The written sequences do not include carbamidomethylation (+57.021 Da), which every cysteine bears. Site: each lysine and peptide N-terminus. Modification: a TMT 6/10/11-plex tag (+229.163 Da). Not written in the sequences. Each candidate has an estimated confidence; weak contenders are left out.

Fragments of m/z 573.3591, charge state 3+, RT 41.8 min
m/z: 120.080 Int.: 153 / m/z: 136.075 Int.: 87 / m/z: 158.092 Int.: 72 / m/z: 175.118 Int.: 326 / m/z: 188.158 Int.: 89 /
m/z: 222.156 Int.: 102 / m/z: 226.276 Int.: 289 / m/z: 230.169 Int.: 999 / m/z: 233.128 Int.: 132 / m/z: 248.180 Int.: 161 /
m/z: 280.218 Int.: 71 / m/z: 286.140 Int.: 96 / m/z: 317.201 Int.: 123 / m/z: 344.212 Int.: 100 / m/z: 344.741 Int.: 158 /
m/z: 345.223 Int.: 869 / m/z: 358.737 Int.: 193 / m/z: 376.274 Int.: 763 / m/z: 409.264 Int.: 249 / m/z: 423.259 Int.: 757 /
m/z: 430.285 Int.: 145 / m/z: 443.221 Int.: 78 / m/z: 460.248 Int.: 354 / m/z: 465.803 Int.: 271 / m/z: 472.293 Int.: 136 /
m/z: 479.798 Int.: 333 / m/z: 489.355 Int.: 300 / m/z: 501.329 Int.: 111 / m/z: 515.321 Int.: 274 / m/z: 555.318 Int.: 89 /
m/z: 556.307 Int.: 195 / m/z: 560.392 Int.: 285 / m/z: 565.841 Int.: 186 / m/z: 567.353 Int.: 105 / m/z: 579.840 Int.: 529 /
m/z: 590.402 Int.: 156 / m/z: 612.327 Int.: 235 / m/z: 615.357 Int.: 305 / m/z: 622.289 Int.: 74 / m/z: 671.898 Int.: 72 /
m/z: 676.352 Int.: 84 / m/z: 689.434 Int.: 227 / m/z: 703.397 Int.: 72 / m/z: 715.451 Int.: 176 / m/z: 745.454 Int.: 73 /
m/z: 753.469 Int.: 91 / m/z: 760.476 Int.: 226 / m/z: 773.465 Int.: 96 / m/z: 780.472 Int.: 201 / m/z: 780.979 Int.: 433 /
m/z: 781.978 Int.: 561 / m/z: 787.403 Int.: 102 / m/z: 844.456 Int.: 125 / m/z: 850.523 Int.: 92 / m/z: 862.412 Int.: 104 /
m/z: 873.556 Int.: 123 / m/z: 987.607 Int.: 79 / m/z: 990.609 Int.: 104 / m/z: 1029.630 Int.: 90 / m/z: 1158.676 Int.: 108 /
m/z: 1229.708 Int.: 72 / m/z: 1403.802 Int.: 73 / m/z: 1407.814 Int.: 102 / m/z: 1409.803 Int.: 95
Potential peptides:
1. KEELAEALK	very high, 99%
Modifications: only the fixed ones
Precursor error: -2.3 ppm
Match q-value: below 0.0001
Species: Homo sapiens
Neutral mass: 1717.055 Da
Residues the ladder does not order: K1-E2
Fragment assignments:
m/z 230.169: tag ion
m/z 345.223: y4++
m/z 358.737: b2++
m/z 376.274: y1
m/z 423.259: b3++
m/z 479.798: b4++
m/z 489.355: y2
m/z 515.321: b5++
m/z 560.392: y3
m/z 567.353: precursor-H2O+++
m/z 579.840: b6++
m/z 615.357: b7++
m/z 671.898: b8++
m/z 689.434: y4
m/z 760.476: y5
m/z 873.556: y6
m/z 1029.630: b5
m/z 1158.676: b6
m/z 1229.708: b7

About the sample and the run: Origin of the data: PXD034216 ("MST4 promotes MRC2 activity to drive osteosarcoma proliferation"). This one is from Homo sapiens. The sample: strain: SaOS-2; material: osteosarcoma cells; tmt mix: MST4 overexpression and empty vector control, three replicates each. The digest was prepared with trypsin. The peptide ions were fragmented by HCD; the mass spectrometer was Orbitrap Fusion.